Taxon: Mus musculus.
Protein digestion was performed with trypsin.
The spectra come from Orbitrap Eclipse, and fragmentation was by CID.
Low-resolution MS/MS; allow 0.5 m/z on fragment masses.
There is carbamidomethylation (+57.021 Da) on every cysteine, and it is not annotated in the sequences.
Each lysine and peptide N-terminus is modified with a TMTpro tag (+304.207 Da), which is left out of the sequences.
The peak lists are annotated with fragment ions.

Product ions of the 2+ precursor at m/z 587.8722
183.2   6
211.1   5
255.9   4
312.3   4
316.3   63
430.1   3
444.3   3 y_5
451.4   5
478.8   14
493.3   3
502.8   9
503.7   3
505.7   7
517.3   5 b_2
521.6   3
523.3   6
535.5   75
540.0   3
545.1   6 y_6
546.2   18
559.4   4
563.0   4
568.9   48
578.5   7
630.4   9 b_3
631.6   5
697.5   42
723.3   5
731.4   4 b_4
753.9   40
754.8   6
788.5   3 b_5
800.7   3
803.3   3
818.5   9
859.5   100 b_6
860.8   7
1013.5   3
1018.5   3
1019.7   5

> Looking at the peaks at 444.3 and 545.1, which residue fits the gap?
A residue mass of 101.0, that of threonine (T), matches the observed gap of 100.8.

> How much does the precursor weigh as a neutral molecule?
Computed: 1173.730 Da. Method: (m/z − 1.00728) × 2.

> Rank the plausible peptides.
  LVITGAPIS | firm